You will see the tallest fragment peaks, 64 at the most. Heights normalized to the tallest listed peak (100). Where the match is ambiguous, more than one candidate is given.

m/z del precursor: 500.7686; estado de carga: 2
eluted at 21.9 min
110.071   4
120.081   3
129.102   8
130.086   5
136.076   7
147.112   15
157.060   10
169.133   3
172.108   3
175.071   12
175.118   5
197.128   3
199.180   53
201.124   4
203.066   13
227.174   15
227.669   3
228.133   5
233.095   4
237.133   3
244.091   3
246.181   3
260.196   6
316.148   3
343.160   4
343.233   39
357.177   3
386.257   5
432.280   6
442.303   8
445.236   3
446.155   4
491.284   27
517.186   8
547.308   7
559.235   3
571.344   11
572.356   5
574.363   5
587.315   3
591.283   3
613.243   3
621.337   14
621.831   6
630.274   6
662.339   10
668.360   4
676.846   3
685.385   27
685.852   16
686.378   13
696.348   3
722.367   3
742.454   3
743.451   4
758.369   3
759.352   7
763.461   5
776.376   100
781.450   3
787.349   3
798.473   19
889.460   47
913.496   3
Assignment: SDLNEVPVK
Chance of being right: 99%
Elemental formula: C43H73N11O16
Calculated monoisotopic mass: 999.5237 Da
Precursor mass error: -1.0 ppm
Explained intensity: 29%
Cleavages seen: 8 of 8
Source protein: Leucine-rich repeat-containing protein 59 (LRRC59, Q96AG4)
Residues: 25-33
Taxon: Homo sapiens
Order not shown by the fragments: none
Annotation: y(1)-H2O (129.102), y(1)-NH3 (130.086), y(1) (147.112), a(2) (175.071), b(2) (203.066), y(2) (246.181), b(3) (316.148), DLN internal (343.160), y(3) (343.233), LNE internal (357.177), y(4) (442.303), b(5) (559.235), y(5) (571.344), y(6)-NH3 (668.360), y(6) (685.385), y(7)-NH3 (781.450), y(7) (798.473), y(8) (913.496)

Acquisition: The sample was obtained from Homo sapiens. Conditions of this sample: material: colon biopsy tissue; clinical group: severe ulcerative colitis; treatment: none (no infliximab history). Proteins were cut into peptides with trypsin. Note that the data were acquired on Orbitrap Exploris 480 with HCD fragmentation.